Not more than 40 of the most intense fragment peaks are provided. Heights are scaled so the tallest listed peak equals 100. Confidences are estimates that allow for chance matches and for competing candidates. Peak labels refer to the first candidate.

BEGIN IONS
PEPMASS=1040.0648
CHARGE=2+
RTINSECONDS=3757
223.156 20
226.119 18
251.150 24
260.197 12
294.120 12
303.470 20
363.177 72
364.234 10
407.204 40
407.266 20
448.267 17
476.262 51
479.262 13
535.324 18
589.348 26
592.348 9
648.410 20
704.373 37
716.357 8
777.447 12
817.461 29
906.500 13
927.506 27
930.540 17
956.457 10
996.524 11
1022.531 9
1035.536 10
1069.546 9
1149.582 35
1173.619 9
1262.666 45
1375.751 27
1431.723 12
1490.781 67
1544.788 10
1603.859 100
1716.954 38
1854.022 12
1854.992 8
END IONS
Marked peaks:
| m/z | ion |
|---|---|
| 260.197 | y2 +LK |
| 407.266 | y3 +F |
| 535.324 | y4 +Q |
| 648.410 | y5 +L |
| 777.447 | y6 +E |
| 906.500 | y7 +E |
| 1035.536 | y8 +E |
| 1149.582 | y9 +N |
| 1262.666 | y10 +I |
| 1375.751 | y11 +I |
| 1490.781 | y12 +D |
| 1603.859 | y13 +I |
| 1716.954 | y14 +I |
| 1854.022 | y15 +H |
| 927.506 | y15(2+) |
| 226.119 | b2 +PQ |
| 363.177 | b3 +H |
| 476.262 | b4 +I |
| 589.348 | b5 +I |
| 704.373 | b6 +D |
| 817.461 | b7 +I |
| 930.540 | b8 +I |
| 1173.619 | b10 +NE |
| 1431.723 | b12 +EE |
| 716.357 | b12(2+) |
| 1544.788 | b13 +L |
| 448.267 | a4 |
| 223.156 | int. HI-CO |
| 251.150 | int. HI |
| 364.234 | int. HII |
| 479.262 | int. HIID |
Match: PQHIIDIINEEELQFLK
Assignment confidence: 99%
Modified residues: none
Calculated monoisotopic mass: 2078.1048 Da
Error: +4.9 ppm
Matched intensity: 87%
Neutral mass: 2078.115 Da

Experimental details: The sample is from Drosophila melanogaster. For digestion, trypsin was used. MS2 spectra: HCD, acquired on Q Exactive HF.